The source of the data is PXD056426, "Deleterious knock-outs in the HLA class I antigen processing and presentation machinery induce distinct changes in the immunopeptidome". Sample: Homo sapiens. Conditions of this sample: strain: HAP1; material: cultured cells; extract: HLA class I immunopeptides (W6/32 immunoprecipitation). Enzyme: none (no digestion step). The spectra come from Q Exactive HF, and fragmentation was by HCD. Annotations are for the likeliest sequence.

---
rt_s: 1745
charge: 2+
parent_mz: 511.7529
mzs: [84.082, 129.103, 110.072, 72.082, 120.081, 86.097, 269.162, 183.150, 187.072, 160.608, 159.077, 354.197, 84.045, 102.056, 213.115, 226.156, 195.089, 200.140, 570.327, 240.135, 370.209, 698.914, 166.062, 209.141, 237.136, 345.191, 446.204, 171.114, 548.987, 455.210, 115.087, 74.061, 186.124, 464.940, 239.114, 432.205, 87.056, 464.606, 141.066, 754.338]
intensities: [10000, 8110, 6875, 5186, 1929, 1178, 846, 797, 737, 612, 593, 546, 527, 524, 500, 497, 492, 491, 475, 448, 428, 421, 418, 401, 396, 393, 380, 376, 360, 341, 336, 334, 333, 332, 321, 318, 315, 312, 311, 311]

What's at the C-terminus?
L/I (leucine or isoleucine).

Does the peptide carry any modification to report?
No.

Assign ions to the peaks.
y2 (269.162), y3 (370.209), y5 (570.327), y6^2 (354.197), b2 (187.072), b7 (754.338), b8^2 (446.204), y6-18^2 (345.191), a2 (159.077), immonium V (72.082), immonium T (74.061), immonium E-18 (84.045), immonium L/I (86.097), immonium E (102.056), immonium H (110.072)

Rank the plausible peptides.
1) GEEHTVTHL (99%)

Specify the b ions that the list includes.
b2, b7 and b8.

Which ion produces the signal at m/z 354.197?
For m/z 354.197, the assignment is y6^2: the last 6 residues (HTVTHL), charge 2+.

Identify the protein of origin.
Tyrosine-protein phosphatase non-receptor type 3 (PTPN3, P26045), residues 796 to 804.